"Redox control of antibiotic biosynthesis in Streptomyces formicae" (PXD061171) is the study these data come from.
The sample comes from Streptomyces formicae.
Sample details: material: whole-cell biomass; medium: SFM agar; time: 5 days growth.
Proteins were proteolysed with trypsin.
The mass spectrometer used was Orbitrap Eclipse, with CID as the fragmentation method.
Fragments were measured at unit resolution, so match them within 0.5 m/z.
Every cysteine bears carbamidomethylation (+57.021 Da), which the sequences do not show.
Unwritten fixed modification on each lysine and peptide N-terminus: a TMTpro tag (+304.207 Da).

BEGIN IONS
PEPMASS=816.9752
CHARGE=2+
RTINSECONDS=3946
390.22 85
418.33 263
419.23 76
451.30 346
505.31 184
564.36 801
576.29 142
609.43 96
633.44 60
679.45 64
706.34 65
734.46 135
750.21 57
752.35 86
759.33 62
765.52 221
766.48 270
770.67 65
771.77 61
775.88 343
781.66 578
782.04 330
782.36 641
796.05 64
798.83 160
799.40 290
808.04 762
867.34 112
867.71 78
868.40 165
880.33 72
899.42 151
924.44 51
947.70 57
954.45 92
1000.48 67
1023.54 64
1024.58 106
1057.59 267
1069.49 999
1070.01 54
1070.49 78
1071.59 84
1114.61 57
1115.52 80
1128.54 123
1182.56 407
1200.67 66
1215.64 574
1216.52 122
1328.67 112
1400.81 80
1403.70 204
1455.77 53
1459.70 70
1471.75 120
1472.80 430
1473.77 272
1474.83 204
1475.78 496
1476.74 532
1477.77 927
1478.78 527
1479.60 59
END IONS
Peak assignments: 390.22 -> a1, 418.33 -> b1, 419.23 -> b1 isotope, 451.30 -> y1, 505.31 -> b2, 564.36 -> y2, 576.29 -> b3, 633.44 -> b4, 679.45 -> y3, 706.34 -> a5, 734.46 -> b5, 808.04 -> p-H2O²⁺, 899.42 -> y5, 954.45 -> b7, 1000.48 -> y6, 1057.59 -> y7, 1069.49 -> b8, 1128.54 -> y8, 1182.56 -> b9, 1215.64 -> y9, 1216.52 -> y9 isotope
Sequences that fit: {"LSAGTGYDIK": "99%"}
Modified residues: only the fixed ones; Formula: C61[13C]14H123N13[15N]4O22; Bonds covered: 8 of 9; Protein: Beta-galactosidase (KY5_7374, A0A291QLF4); Position in protein: 147-156; Protein's organism: Streptomyces formicae; Neutral mass: 1631.936 Da; Residues whose order the peaks leave open: G6-Y7